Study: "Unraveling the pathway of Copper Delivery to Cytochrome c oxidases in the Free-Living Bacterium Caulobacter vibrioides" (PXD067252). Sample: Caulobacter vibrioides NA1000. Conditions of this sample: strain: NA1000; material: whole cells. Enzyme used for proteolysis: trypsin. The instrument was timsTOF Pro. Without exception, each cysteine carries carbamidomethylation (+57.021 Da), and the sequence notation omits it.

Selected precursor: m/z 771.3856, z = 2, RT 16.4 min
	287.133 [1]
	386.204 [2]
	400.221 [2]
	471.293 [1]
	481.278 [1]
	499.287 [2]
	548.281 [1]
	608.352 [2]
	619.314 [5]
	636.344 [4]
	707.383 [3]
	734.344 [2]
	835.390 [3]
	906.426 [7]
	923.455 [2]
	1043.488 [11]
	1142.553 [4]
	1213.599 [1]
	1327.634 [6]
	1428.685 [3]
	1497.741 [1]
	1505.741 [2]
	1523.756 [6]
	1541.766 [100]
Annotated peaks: 548.281 [y5], 619.314 [y6], 734.344 [y7], 835.390 [y8], 906.426 [y9], 1043.488 [y10], 1142.553 [y11], 1213.599 [y12], 1327.634 [y14], 1428.685 [y15], 400.221 [b5], 499.287 [b6], 636.344 [b7], 707.383 [b8], 923.455 [b10], 481.278 [b6-H2O], 471.293 [a6], 608.352 [a7], 1541.766 [precursor], 287.133 [internal-ATN]
Interpretation: LTGGAVHATDATNASR, probability 0.99
Mods: none
Formula: C62H104N22O24
Precursor error: -1.8 ppm
Backbone bonds with an ion: 10 of 15
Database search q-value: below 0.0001